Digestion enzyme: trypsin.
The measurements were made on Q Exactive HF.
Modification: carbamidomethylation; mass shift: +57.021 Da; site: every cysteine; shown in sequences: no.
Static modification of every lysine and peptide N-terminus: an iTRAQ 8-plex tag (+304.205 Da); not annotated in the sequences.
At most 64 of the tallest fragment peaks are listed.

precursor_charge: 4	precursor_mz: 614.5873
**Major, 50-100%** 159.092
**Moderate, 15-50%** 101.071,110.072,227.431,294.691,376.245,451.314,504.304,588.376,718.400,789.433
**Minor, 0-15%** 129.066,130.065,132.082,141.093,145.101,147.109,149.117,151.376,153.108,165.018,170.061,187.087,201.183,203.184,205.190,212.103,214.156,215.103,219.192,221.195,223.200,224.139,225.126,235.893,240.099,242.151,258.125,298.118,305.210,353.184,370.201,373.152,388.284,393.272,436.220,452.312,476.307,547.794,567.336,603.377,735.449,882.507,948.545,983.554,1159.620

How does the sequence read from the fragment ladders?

In neutral form, the 4+ precursor at m/z 614.5873 has a mass of 2454.320 Da.

y series, C-terminal end first, starting from the mass of water plus a proton (19.018):
y1 451.314: +432.296 = K(+304.21)
y2 588.376: +137.062 = H
y3 735.449: +147.073 = F
y4 882.507: +147.058 = F
y5 983.554: +101.047 = T
From the last y ion up to MH+: 1471.77 = a gap (residues unknown)

Reading the b ions from the N-terminus, with a proton (1.007) as the start:
b1 376.245: +375.238 = A with the terminal +304.21
b2 504.304: +128.059 = Q
b3 603.377: +99.073 = V
b4 718.400: +115.023 = D
b5 789.433: +71.033 = A

The complement of y 983.554 lies 683.35 from b 789.433: a gap (residues unknown)

These steps get as far as AQVDA<gap 683.35>TFFHK, leaving the gaps open.

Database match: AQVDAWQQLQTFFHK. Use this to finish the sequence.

WQQLQ weighs 683.339, for the gap of 683.35.
The whole peptide comes to 2454.327 Da, against 2454.320 measured.

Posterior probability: 0.99
Peaks accounted for:
y(1)	451.31
y(2)	588.38
y(2)(2+)	294.69
y(3)	735.45
y(4)	882.51
y(5)	983.55
b(1)	376.25
b(2)	504.30
b(3)	603.38
b(4)	718.40
b(5)	789.43
y(6)-17(2+)	547.79
a(2)	476.31
internal VD	215.10
immonium Q	101.07
immonium H	110.07
immonium W	159.09
intact tag	305.21